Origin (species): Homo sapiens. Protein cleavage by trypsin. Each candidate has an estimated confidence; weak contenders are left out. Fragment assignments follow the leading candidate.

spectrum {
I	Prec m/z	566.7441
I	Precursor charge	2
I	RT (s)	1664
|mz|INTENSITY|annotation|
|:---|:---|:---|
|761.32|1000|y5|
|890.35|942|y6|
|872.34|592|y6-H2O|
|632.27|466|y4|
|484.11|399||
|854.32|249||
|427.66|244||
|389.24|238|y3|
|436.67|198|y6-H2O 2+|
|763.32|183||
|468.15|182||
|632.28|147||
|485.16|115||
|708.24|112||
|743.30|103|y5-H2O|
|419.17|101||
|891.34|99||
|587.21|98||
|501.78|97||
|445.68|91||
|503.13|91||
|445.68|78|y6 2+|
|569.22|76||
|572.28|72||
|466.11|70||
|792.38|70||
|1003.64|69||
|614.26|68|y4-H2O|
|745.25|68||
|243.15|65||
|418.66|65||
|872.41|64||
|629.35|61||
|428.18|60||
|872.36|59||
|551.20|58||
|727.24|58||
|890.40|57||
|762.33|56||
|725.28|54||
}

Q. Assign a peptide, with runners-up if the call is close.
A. ELEEY[Phospho]LEK (0.99)

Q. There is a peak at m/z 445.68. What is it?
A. The signal at m/z 445.68 is annotated y6 2+: the last 6 residues (EEYLEK), charge 2+.

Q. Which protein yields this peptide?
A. Cleavage and polyadenylation specificity factor subunit 2 (CPSF2, Q9P2I0), residues 391 to 398.

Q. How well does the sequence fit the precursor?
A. Expected m/z 566.7441; deviation 0.0 ppm.